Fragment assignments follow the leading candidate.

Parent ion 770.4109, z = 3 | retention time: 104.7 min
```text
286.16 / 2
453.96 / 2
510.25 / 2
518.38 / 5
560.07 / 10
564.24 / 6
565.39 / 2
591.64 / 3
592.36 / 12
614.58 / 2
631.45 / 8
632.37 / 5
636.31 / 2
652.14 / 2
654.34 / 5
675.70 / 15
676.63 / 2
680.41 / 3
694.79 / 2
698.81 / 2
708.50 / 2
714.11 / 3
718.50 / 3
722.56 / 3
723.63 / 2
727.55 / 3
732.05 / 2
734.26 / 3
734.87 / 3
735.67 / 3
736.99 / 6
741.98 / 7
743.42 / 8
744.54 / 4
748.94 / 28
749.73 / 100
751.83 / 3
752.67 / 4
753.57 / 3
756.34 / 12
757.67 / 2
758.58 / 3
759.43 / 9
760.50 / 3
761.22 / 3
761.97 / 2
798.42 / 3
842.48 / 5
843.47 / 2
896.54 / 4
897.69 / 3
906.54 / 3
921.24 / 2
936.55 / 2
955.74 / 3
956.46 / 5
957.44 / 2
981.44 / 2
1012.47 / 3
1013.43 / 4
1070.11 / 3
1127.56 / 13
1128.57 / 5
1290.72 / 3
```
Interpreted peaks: 518.38 = y4, 631.45 = y5 +I, 759.43 = y6 +K, 906.54 = y7 +M(+15.99), 756.34 = y12(2+), 675.70 = y17(3+), 1070.11 = y18(2+) +D, 798.42 = b7, 1127.56 = b10 +LTD, 1290.72 = b11 +Y, 896.54 = b15(2+), 760.50 = y6+i, 1128.57 = b10+i
ID: (+57.02)-LDLAGRDLTDYLM(+15.99)KILTER
Confidence in the match: 85%
Modifications: carbamidomethylation on the N-terminus and oxidation on M13
Elemental formula: C100H169N27O33S
Precursor mass error: +0.5 ppm
Explained intensity: 22%
Backbone bonds with an ion: 9 of 18
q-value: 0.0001
Neutral mass: 2308.211 Da
Order not shown by the fragments: L3-D7, L8-D10, L16-R19

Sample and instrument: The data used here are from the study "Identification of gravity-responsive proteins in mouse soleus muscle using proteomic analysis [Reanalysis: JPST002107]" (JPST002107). Material from Mus musculus was analysed. Recorded for this sample: strain: C57BL/6J; material: soleus muscle; treatment: hindlimb unloading. Enzyme: trypsin. Source instrument: LTQ Orbitrap Elite. Fragment masses are of low resolution, good to about 0.5 m/z.